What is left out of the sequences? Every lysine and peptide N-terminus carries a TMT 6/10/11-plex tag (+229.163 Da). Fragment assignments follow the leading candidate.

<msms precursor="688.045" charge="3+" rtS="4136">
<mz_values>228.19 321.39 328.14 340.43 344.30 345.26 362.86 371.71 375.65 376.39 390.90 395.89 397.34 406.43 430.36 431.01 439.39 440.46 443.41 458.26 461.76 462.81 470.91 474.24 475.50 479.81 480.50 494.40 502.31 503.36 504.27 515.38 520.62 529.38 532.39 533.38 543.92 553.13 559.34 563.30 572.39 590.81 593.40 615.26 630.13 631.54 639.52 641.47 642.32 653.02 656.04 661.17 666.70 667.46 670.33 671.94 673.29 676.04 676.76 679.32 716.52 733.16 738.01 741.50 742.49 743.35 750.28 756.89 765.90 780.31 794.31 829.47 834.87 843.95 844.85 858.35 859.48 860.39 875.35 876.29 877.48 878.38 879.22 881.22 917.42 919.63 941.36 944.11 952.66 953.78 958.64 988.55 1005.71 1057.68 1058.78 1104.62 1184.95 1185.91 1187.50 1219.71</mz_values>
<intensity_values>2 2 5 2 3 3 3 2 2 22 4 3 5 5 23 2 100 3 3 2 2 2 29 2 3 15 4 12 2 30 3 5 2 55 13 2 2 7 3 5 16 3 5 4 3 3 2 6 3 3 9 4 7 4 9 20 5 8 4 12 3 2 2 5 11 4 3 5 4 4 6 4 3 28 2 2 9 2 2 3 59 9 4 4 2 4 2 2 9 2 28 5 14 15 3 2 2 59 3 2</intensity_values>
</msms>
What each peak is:
376.39 → y1
439.39 → y6^2+
443.41 → b2
470.91 → b7-H2O^2+
475.50 → y2
479.81 → b7^2+
494.40 → y7-H2O^2+
503.36 → y7^2+
529.38 → b8^2+
532.39 → y3
533.38 → y3 isotope
641.47 → b4
642.32 → b4 isotope
679.32 → y4
742.49 → b5
743.35 → b5 isotope
829.47 → b6
843.95 → b14^2+
877.48 → y6
878.38 → y6 isotope
958.64 → b7
1005.71 → y7
1057.68 → b8
1058.78 → b8 isotope
1104.62 → y8
1185.91 → b9
Putative peptide: VNPTTSEVQPTM(ox)GVK [0.99]
Calculated mass: 2061.1182 Da
Protein: Mitochondrial brown fat uncoupling protein 1 (Ucp1, P12242)
Protein positions: 2-16
Measured neutral mass: 2061.113 Da

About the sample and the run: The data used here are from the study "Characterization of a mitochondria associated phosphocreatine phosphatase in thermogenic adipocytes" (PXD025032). In terms of species, the sample is from Mus musculus. Enzymatic digestion was performed using trypsin. Fragmentation by CID; spectra measured on Orbitrap Fusion Lumos. Fragment tolerance: 0.5 m/z.